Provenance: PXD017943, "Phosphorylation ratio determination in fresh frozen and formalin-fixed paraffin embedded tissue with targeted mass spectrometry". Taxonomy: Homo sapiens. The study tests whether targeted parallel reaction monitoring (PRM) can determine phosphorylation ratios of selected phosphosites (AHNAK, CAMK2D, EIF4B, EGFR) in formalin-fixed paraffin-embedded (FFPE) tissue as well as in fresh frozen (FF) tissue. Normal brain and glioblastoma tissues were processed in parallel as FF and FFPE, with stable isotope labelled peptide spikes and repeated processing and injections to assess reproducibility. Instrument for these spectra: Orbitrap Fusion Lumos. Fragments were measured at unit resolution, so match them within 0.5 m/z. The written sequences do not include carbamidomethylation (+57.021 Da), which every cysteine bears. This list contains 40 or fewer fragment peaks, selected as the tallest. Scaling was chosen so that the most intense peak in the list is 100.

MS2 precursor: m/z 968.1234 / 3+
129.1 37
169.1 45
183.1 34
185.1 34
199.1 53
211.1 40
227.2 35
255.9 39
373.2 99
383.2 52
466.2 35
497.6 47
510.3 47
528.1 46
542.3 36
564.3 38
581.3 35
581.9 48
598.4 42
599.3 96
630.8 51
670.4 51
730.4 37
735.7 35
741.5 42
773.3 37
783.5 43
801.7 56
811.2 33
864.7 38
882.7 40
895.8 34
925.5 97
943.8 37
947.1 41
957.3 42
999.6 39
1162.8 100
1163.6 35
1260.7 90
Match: not identified
Precursor neutral mass: 2901.348 Da